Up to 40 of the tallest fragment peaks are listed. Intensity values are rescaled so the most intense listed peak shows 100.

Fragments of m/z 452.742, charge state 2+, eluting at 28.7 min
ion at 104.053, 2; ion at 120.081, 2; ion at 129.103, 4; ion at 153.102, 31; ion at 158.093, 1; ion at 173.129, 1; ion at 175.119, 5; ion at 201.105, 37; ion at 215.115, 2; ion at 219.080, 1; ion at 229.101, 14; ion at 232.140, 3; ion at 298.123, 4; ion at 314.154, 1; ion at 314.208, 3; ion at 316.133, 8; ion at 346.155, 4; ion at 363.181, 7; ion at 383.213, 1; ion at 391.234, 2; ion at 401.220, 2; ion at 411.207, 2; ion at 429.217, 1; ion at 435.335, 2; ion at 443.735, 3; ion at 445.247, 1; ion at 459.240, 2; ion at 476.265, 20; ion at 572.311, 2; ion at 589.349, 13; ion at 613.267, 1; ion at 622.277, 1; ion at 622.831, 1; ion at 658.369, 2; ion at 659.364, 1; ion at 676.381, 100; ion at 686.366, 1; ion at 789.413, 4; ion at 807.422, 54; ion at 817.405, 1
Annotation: 676.381: y6; 807.422: y7; 201.105: a2; 476.265: y4; 229.101: b2; 589.349: y5; 316.133: b3; 363.181: y3; 175.119: y1; 789.413: y7-H2O; 346.155: y3-NH3; 298.123: b3-H2O; 443.735: p-H2O²⁺; 314.208: internal SIL; 232.140: y2; 104.053: immonium M; 401.220: a4; 411.207: b4-H2O; 459.240: y4-NH3; 658.369: y6-H2O; 215.115: y2-NH3; 429.217: b4; 158.093: y1-NH3; 219.080: internal MS; 445.247: internal MSIL
Assignment: PMSILMGR
P(correct): 99%
Other contenders: none close
Mods: none; Molecular formula: C38H69N11O10S2; Calculated mass: 903.4670 Da; Bonds covered: 7 of 7; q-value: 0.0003; Protein: Bifunctional protein FolD (folD, F0RF32); Position in protein: 172-179; Species: Cellulophaga lytica; Residues the ladder does not order: none

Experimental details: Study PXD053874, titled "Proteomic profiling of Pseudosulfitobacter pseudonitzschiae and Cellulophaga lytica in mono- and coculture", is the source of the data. The study covers Cellulophaga lytica and Pseudosulfitobacter pseudonitzschiae. Digestion enzyme: trypsin. Instrument: Orbitrap Exploris 480, HCD.